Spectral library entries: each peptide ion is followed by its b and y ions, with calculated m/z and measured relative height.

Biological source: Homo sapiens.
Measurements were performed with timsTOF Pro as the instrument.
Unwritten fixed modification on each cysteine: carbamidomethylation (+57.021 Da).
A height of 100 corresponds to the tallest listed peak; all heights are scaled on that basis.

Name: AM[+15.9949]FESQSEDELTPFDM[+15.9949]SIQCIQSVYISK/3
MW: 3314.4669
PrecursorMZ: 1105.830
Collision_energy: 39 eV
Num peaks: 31
234.145 42 y2
347.229 39 y3
469.271 75 y8²⁺
495.191 14 b4
510.292 95 y4
582.223 7 b5
609.361 6 y5
613.316 24 y10²⁺
669.858 43 y11²⁺
696.393 24 y6
710.281 56 b6
713.374 32 y12²⁺
786.892 13 y13²⁺
824.451 43 y7
844.405 69 y14²⁺
926.356 54 b8
937.535 55 y8
966.466 100 y16²⁺
1016.990 68 y17²⁺
1041.383 13 b9
1073.532 29 y18²⁺
1097.566 27 y9
1138.053 36 y19²⁺
1170.426 36 b10
1195.566 7 y20²⁺
1225.625 16 y10
1260.088 28 y21²⁺
1283.510 34 b11
1384.557 55 b12
1549.204 15 y26²⁺
1628.678 35 b14

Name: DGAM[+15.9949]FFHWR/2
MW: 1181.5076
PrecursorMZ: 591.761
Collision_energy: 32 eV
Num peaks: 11
244.093 34 b3
361.198 86 y2
391.128 34 b4
498.257 84 y3
538.197 23 b5
645.326 67 y4
792.394 100 y5
822.324 18 b7
939.429 31 y6
1010.466 8 y7
1067.488 7 y8

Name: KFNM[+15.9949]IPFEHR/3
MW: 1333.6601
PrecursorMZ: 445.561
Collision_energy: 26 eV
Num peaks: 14
269.128 32 b4²⁺
312.178 27 y2
343.174 19 y5²⁺
374.197 12 b6²⁺
390.214 31 b3
441.220 52 y3
473.234 14 y7²⁺
530.256 18 y8²⁺
537.249 38 b4
588.289 40 y4
650.333 22 b5
685.342 100 y5
798.426 20 y6
1059.504 8 y8

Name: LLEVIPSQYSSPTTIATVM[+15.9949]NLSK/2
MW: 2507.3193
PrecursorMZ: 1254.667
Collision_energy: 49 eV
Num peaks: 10
356.218 100 b3
455.286 44 b4
568.370 64 b5
608.307 44 y5
665.423 42 b6
752.455 40 b7
808.423 35 y7
879.460 68 y8
1130.609 10 b10
1465.757 20 y14

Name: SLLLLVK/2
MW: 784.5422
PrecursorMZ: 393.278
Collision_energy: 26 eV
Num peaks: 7
246.181 24 y2
359.265 25 y3
427.292 22 b4
472.349 43 y4
540.376 5 b5
585.433 100 y5
698.517 14 y6

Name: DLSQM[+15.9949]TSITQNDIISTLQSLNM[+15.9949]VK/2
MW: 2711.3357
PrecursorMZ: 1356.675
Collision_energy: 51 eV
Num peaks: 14
393.217 92 y3
507.260 27 y4
591.244 100 b5
620.344 53 y5
692.292 87 b6
707.376 88 y6
779.324 37 b7
835.434 36 y7
892.408 58 b8
948.518 71 y8
1049.566 13 y9
1136.598 14 y10
1249.682 32 y11
1477.793 13 y13

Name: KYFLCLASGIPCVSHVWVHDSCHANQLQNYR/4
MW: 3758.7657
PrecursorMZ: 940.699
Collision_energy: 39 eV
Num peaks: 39
411.217 74 y6²⁺
439.234 50 b3
448.739 60 b7²⁺
452.225 53 y3
468.238 52 y7²⁺
503.757 100 y8²⁺
520.765 61 b9²⁺
552.318 34 b4
572.286 47 y9²⁺
577.307 58 b10²⁺
580.284 23 y4
652.302 68 y10²⁺
693.368 49 y5
695.818 23 y11²⁺
712.349 49 b5
753.331 87 y12²⁺
821.426 10 y6
821.861 55 y13²⁺
825.433 19 b6
871.395 28 y14²⁺
896.470 29 b7
916.963 21 b16²⁺
935.469 66 y7
964.434 22 y15²⁺
983.502 33 b8
1006.506 19 y8
1010.003 52 b17²⁺
1040.523 11 b9
1059.537 49 b18²⁺
1082.498 9 y17²⁺
1126.014 74 y18²⁺
1128.066 27 b19²⁺
1143.565 28 y9
1153.607 11 b10
1175.548 35 y19²⁺
1185.580 56 b20²⁺
1304.090 37 y21²⁺
1389.143 23 y23²⁺
1390.628 63 y11

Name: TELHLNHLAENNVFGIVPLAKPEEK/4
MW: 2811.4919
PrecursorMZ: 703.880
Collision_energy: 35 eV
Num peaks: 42
231.098 16 b2
276.155 17 y2
405.198 20 y3
407.737 30 y7²⁺
423.217 23 b7²⁺
456.263 46 y8²⁺
479.759 31 b8²⁺
481.241 18 b4
502.251 86 y4
505.798 19 y9²⁺
515.277 24 b9²⁺
562.340 19 y10²⁺
579.799 14 b10²⁺
590.850 27 y11²⁺
594.325 14 b5
630.346 47 y5
636.820 41 b11²⁺
664.385 25 y12²⁺
693.842 100 b12²⁺
701.383 28 y6
708.367 17 b6
713.919 30 y13²⁺
743.376 43 b13²⁺
814.467 51 y7
816.910 14 b14²⁺
845.421 53 b15²⁺
845.426 33 b7
892.483 25 y16²⁺
901.963 18 b16²⁺
911.520 67 y8
951.497 17 b17²⁺
958.510 3 b8
1010.588 10 y9
1029.548 18 b9
1056.565 4 b19²⁺
1110.095 17 y20²⁺
1158.590 23 b10
1166.637 5 y21²⁺
1180.694 16 y11
1272.633 7 b11
1327.762 12 y12
1386.676 4 b12

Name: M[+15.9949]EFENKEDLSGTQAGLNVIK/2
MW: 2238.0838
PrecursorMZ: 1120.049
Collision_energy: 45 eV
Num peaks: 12
277.085 51 b2
359.265 100 y3
473.308 30 y4
586.392 61 y5
643.414 57 y6
667.239 33 b5
714.451 40 y7
795.334 15 b6
842.509 53 y8
1087.611 49 y11
1200.695 26 y12
1444.764 13 y14